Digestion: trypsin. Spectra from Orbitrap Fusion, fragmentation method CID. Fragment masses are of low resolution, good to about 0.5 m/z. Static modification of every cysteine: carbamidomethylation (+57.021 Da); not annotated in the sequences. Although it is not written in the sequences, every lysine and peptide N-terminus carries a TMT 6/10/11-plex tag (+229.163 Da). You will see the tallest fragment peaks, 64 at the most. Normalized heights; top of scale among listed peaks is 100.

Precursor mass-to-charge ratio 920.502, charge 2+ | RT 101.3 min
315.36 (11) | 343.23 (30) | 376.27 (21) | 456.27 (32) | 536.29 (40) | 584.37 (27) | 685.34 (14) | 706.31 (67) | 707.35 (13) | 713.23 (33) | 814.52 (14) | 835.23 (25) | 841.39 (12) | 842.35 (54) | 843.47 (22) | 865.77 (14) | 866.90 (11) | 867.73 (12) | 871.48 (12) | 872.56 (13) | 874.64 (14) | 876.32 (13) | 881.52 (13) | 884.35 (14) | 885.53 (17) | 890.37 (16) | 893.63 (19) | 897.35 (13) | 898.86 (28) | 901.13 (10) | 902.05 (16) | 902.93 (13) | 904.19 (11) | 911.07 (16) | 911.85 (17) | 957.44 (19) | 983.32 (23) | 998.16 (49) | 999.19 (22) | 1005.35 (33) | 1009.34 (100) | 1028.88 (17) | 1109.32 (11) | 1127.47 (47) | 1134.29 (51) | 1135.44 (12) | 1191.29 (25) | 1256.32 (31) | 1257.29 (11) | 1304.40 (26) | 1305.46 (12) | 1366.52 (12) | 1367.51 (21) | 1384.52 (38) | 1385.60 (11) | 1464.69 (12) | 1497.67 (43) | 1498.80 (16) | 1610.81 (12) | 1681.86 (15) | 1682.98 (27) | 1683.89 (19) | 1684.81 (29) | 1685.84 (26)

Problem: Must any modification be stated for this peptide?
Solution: No, nothing to report.

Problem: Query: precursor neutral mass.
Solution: Applying (m/z − 1.00728) × 2 yields 1838.989 Da.

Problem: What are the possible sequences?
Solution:
- LIQEEYEGICK - confident

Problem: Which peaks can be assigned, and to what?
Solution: y4 706.31, b5 842.35, b7 1134.29, y6 998.16, y7 1127.47, y10 1497.67, y2 536.29, y9 1384.52, b6 1005.35, b4 713.23, b2 456.27, y8 1256.32, b1 343.23, b3 584.37, b9 1304.40, b8 1191.29, y5 835.23, b5+i 843.47, y6+i 999.19, y9-17 1367.51, y1 376.27, y10+i 1498.80, a4 685.34, y4+i 707.35, b9+i 1305.46, b10 1464.69, b7+i 1135.44, y9-18 1366.52, y7-18 1109.32, y9+i 1385.60, y8+i 1257.29

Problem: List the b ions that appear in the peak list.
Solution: b1, b2, b3, b4, b5, b6, b7, b8, b9 and b10.

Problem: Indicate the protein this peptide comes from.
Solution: Phospholipid-transporting ATPase IH (ATP11A, P98196), residues 616 to 626.

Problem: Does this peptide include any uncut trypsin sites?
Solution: Missed cleavages: none.